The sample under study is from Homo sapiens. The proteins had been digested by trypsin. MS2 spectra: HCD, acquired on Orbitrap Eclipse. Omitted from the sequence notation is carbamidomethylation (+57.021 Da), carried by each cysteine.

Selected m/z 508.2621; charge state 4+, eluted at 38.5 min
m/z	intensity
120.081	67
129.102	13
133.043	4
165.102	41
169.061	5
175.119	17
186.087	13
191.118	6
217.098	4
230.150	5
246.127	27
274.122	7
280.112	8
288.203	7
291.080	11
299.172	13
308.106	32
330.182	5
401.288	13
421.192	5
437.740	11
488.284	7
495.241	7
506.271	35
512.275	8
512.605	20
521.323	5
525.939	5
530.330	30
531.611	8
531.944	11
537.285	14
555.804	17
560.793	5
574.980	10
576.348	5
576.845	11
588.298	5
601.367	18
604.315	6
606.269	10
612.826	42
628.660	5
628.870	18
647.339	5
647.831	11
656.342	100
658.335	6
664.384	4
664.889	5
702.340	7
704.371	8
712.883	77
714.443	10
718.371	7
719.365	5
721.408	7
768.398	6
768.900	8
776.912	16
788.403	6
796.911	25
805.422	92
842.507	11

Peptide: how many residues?
17 residues long.

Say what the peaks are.
  175.119 y_1+ +R
  488.284 y_4+ +AIE
  718.371 y_6+ +TE
  437.740 y_7++ +R
  506.271 y_8++ +H
  555.804 y_9++ +V
  612.826 y_10++ +N
  656.342 y_11++ +S
  712.883 y_12++ +L
  776.912 y_13++ +Q
  805.422 y_14++ +G
  537.285 y_14+++
  574.980 y_15+++ +L
  308.106 b_2+ +FC
  421.192 b_3+ +L
  606.269 b_5+ +GQ
  604.315 y_10-NH3++
  647.339 y_11-H2O++
  704.371 y_12-NH3++
  768.398 y_13-NH3++
  796.911 y_14-NH3++
  647.831 b_11-H2O++
  280.112 a_2+
  186.087 internal GQ
  246.127 internal CL-CO
  274.122 internal CL
  299.172 internal LGQ
  120.081 Imm-F
  133.043 Imm-C(cam)
  768.900 y_13-NH3++ isotope

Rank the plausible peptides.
{"FCLGQLSNVHRTEAIER": "99%"}
Likely interfering peptide: TKQTENASQAKQLAELLR, charge 4, m/z 508.03; its peaks: b_2+ 230.150, y_2+ 288.203, y_3+ 401.288, y_4+ 530.330, b_5+ 588.298, y_5+ 601.367, b_6+ 702.340, y_7+ 842.507